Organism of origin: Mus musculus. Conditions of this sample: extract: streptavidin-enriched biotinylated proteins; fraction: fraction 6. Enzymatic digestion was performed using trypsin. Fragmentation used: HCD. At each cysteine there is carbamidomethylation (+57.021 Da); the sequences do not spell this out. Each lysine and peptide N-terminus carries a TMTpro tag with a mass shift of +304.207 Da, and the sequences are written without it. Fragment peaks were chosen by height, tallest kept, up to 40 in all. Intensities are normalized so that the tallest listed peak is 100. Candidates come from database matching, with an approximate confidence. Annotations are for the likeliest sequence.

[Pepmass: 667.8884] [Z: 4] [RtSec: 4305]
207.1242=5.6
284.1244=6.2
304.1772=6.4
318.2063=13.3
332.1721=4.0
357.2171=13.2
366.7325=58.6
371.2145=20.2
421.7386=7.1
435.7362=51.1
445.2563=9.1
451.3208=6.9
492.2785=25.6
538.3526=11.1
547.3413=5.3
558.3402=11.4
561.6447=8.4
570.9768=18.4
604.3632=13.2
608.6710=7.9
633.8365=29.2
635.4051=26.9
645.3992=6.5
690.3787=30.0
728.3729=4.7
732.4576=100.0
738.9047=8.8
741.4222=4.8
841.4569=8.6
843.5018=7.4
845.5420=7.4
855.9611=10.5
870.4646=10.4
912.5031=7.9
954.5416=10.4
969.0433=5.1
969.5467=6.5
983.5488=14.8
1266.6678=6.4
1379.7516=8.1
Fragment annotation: [(451.32, "y1"), (538.35, "y2"), (635.41, "y3"), (318.21, "y3++"), (732.46, "y4"), (366.73, "y4++"), (845.54, "y5"), (645.40, "y9++"), (843.50, "y13++"), (547.34, "b2"), (604.36, "b3"), (741.42, "b4"), (371.21, "b4++"), (870.46, "b5"), (435.74, "b5++"), (983.55, "b6"), (492.28, "b6++"), (1266.67, "b9"), (633.84, "b9++"), (1379.75, "b10"), (690.38, "b10++"), (738.90, "b11++"), (855.96, "b13++"), (570.98, "b13+++"), (912.50, "b14++"), (608.67, "b14+++"), (969.04, "b15++"), (284.12, "int PAD"), (332.17, "int PPH"), (445.26, "int LPPH"), (558.34, "int PPHLI"), (969.55, "b15++ isotope")]
Assignment: LEGHELPADLPPHLIPPSK 0.99
Modifications: only the fixed ones; Formula: C111[13C]14H200N26[15N]4O33; Precursor error: -0.0 ppm; Matched intensity: 90%; Bonds covered: 14 of 18; Protein match: EH domain-containing protein 1 (Ehd1, Q9WVK4); Location: 512-530; Stretches of unproven order: L1-E2, P7-D9, P12-H13